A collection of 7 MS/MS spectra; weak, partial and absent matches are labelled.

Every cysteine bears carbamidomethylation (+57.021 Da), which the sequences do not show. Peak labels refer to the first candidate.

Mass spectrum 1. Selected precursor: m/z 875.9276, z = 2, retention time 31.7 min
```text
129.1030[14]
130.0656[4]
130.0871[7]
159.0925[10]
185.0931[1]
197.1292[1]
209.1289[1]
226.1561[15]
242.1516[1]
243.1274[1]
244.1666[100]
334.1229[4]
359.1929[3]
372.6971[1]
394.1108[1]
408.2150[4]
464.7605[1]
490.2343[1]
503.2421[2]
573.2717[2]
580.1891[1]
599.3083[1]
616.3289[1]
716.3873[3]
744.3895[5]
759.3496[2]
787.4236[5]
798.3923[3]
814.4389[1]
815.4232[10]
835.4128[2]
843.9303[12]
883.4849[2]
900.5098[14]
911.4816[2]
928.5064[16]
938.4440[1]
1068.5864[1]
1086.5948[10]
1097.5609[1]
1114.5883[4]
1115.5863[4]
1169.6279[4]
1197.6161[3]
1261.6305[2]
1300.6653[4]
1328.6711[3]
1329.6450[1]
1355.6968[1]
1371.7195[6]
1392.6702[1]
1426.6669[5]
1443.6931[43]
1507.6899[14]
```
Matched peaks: y2 +PK at 244.1666; y3 +D at 359.1929; y4 +M at 490.2343; b4 at 503.2421; b5 +L at 616.3289; b6 +Q at 744.3895; b7 +A at 815.4232; b7^2 at 408.2150; b8 +I at 928.5064; b8^2 at 464.7605; b9 +W at 1114.5883; b10 +M(+15.99) at 1261.6305; b11 +M at 1392.6702; b12 +D at 1507.6899; y1-H2O at 129.1030; y1-NH3 at 130.0871; y2-H2O at 226.1561; y5-CH4SO at 573.2717; y6-CH4SO at 759.3496; b5-NH3 at 599.3083; b7-NH3 at 798.3923; b8-NH3 at 911.4816; b9-NH3 at 1097.5609; b11-CH4SO at 1328.6711; b12-CH4SO at 1443.6931; a6 at 716.3873; a7 at 787.4236; a8 at 900.5098; a9 at 1086.5948; precursor-CH4SO^2 at 843.9303; int. LQ at 242.1516; int. WM(+15.99) at 334.1229; int. M(+15.99)MD at 394.1108; int. WM(+15.99)MD at 580.1891; imm. W at 159.0925; b9 M+1 at 1115.5863
Best candidate: RMNTLQAIWM(+15.99)MDPK
Est. probability: 99%
Observed mass: 1749.841 Da

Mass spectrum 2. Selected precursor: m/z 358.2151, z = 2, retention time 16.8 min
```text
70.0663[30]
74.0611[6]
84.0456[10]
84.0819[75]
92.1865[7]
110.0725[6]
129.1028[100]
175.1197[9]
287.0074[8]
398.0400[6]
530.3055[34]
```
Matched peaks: y1 +R at 175.1197; imm. Q-NH3 at 84.0456; imm. K-NH3 at 84.0819
Best candidate: KAAQAAR
Est. probability: 60%
Also possible: none of these (prob. 40%)
Observed mass: 714.416 Da

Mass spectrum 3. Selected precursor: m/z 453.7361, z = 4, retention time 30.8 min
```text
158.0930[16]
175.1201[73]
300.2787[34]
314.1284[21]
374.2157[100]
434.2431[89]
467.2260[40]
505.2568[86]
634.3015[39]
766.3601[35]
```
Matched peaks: y1 +R at 175.1201; y4 +GAA at 374.2157; y5 +M at 505.2568; y6 +E at 634.3015; b4 at 467.2260; b7 +PAM at 766.3601; y1-NH3 at 158.0930
Best candidate: LDTHPAMVTVLEMGAAR
Est. probability: 90%
Observed mass: 1810.915 Da

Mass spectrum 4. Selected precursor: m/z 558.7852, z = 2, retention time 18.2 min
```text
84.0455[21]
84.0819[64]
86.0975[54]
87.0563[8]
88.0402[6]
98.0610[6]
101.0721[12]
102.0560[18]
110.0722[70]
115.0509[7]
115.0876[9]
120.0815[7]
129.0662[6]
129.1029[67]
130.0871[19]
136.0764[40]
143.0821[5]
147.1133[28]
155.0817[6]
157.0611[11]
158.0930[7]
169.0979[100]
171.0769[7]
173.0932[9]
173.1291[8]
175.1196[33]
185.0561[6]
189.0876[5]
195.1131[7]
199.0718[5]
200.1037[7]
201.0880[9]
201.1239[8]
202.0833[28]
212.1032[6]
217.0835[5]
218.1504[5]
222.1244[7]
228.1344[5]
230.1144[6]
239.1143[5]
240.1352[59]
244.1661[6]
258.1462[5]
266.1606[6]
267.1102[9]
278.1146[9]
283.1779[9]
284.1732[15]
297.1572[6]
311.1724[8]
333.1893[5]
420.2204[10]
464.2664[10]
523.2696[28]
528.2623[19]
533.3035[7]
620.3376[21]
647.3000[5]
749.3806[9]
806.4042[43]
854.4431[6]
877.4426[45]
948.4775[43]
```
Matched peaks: y1 +R at 175.1196; y3 +GT at 333.1893; y4 +S at 420.2204; y5 +L at 533.3035; y6 +S at 620.3376; y7 +E at 749.3806; y8 +G at 806.4042; y9 +A at 877.4426; y10 +A at 948.4775; y11^2 +P at 523.2696; b2 +AP at 169.0979; b3 +A at 240.1352; b4 +A at 311.1724; y1-NH3 at 158.0930; b3-H2O at 222.1244; a4 at 283.1779; int. AG-CO at 101.0721; int. AA-CO at 115.0876; int. AG at 129.0662; int. AA at 143.0821; int. SL-CO at 173.1291; int. ES-CO at 189.0876; int. ES-H2O at 199.0718; int. AAG at 200.1037; int. SL at 201.1239; int. ES at 217.0835; int. LSG at 258.1462; int. PAAG at 297.1572; imm. E-H2O at 84.0455; imm. L/I at 86.0975; imm. E at 102.0560
Best candidate: APAAGESLSGTR
Est. probability: 99%
Observed mass: 1115.556 Da

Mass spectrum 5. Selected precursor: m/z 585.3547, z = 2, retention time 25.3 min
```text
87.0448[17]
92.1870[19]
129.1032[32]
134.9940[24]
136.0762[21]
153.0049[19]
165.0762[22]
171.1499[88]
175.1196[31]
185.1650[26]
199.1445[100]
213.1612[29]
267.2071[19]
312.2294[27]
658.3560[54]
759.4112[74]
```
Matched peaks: y1 +R at 175.1196; y9 at 759.4112; b2 +VV at 199.1445; b3 +L at 312.2294; a2 at 171.1499; int. VL-CO at 185.1650; int. VL at 213.1612
Best candidate: VVLVTGAGAGLGR
Est. probability: 90%
Observed mass: 1168.695 Da

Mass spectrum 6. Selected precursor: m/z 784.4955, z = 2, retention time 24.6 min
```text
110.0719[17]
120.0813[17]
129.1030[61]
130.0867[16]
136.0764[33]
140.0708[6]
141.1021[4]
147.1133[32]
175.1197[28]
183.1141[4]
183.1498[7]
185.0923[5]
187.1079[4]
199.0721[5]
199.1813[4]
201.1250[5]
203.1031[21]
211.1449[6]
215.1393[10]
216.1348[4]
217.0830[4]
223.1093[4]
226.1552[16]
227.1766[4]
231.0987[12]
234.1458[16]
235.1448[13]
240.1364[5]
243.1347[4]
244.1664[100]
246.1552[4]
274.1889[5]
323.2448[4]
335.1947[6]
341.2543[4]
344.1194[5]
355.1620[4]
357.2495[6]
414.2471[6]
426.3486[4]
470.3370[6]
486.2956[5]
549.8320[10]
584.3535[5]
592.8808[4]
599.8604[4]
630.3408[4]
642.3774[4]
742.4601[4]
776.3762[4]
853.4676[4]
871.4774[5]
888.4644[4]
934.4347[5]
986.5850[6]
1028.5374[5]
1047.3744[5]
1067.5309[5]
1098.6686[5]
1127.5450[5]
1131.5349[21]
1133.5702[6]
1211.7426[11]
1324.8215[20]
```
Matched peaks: y1 +K at 147.1133; y2 +P at 244.1664; y3 +L at 357.2495; y4 +I at 470.3370; y9 at 986.5850; b3 +KVL at 341.2543; b10 at 1098.6686; b10^2 at 549.8320; b11 +I at 1211.7426; b12 +L at 1324.8215; y1-H2O at 129.1030; y1-NH3 at 130.0867; y2-H2O at 226.1552; b2-NH3 at 211.1449; b3-H2O at 323.2448
Best candidate: KVLIQTKATDILPK
Est. probability: 90%
Observed mass: 1566.976 Da

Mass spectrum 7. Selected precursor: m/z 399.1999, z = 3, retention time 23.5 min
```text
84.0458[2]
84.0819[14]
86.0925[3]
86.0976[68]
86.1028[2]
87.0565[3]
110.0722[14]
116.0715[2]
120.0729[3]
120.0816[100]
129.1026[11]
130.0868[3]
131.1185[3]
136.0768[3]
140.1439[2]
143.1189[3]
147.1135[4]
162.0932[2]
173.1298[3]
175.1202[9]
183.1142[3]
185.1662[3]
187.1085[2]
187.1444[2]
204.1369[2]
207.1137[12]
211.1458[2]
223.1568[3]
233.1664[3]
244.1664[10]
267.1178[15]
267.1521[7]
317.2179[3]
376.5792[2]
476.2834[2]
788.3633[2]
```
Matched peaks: no assignments
Best candidate: no peptide assigned
Observed mass: 1194.578 Da

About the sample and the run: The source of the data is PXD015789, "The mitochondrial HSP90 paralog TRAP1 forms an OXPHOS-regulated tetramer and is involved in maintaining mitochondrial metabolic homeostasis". Source organism: Homo sapiens. Conditions of this sample: strain: HEK293T; material: mitochondrial lysate pull-down; treatment: bait: TRAP1 ΔStrap (hyperactive ATPase). Digest: trypsin. Fragment spectra were generated by HCD and measured on Q Exactive.